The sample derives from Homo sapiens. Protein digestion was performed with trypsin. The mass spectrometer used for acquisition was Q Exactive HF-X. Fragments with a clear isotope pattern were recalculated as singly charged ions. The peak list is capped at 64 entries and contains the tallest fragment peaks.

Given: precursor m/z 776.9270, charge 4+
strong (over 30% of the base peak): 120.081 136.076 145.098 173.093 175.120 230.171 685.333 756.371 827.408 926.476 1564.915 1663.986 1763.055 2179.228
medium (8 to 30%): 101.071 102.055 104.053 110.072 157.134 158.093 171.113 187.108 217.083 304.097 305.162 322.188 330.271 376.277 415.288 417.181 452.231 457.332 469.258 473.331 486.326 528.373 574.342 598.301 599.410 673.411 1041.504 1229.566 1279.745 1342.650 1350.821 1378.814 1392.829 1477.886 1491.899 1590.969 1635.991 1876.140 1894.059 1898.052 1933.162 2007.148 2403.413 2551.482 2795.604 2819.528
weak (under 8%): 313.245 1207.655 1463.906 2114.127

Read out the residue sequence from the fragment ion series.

A precursor at m/z 776.9270 with charge 4+ means a neutral mass of 3103.679 Da.

y series, read from the C-terminus, beginning at water plus a proton (19.018):
y1 175.120: +156.102 = R
y2 322.188: +147.068 = F
y3 469.258: +147.070 = F
y4 598.301: +129.043 = E
y5 685.333: +87.032 = S
y6 756.371: +71.038 = A
y7 827.408: +71.037 = A
y8 926.476: +99.068 = V
y9 1041.504: +115.028 = D
y11 1229.566: +188.062 = a gap consistent with G + M, or S + T
y12 1342.650: +113.084 = L/I
y ion 1898.052: +555.402 = a gap of unknown composition
y ion 2114.127: +216.075 = a gap consistent with D + T, or E + S
y ion 2819.528: +705.401 = a gap of unknown composition
The gap from the last y ion to the whole peptide (MH+) is 285.16, which corresponds to a gap consistent with E + R, or V + W

b-ion ladder, read starting at the N-terminus, from a single proton (1.007):
b2 173.093: +172.086 = a gap consistent with A + T
b ion 1207.655: +1034.562 = a gap of unknown composition
b ion 1564.915: +357.260 = K(+229.16)
b ion 1663.986: +99.071 = V
b ion 1763.055: +99.069 = V
b ion 1876.140: +113.085 = L/I
b ion 1933.162: +57.022 = G
b ion 2179.228: +246.066 = a gap consistent with D + M

Between the cleavages of b 173.093 and y 2819.528, by the precursor mass: 113.07 = L/I
Between the cleavages of b 1933.162 and y 1041.504, by the precursor mass: 131.03 = M

What the steps support is {172.086}L{705.401}{216.075}K[+229.1629]VVLGMDVAASEFFR; they leave the rest open. L is written for L/I.

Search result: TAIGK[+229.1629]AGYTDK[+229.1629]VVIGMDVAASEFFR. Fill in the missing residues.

172.086: TA, 172.085 by calculation
705.401: GK[+229.1629]AGY, 705.401 by calculation
216.075: TD, 216.075 by calculation
Whole peptide: calculated 3103.678 Da, measured 3103.679.

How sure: confident, 99%
Ion assignments: 230.171 -> tag ion, 827.408 -> y7, 756.371 -> y6, 145.098 -> a2, 1663.986 -> b12, 173.093 -> b2, 685.333 -> y5, 2179.228 -> b17, 175.120 -> y1, 136.076 -> Imm-Y, 120.081 -> Imm-F, 1763.055 -> b13, 1564.915 -> b11, 926.476 -> y8, 1229.566 -> y11, 528.373 -> internal IGK[+229.1629], 469.258 -> y3, 415.288 -> internal GK[+229.1629], 1635.991 -> a12, 1041.504 -> y9, 1342.650 -> y12, 486.326 -> internal GK[+229.1629]A, 305.162 -> y2-17, 2819.528 -> y22, 304.097 -> internal GMD, 1898.052 -> y15, 217.083 -> internal TD, 574.342 -> internal TDK[+229.1629], 598.301 -> y4, 1933.162 -> b15, 104.053 -> Imm-M, 171.113 -> internal IG, 673.411 -> internal TDK[+229.1629]V, 158.093 -> y1-17, 1876.140 -> b14, 417.181 -> internal IGMD, 102.055 -> Imm-E, 322.188 -> y2, 599.410 -> internal AIGK[+229.1629], 452.231 -> y3-17, 457.332 -> internal K[+229.1629]V, 2114.127 -> y17, 1207.655 -> b10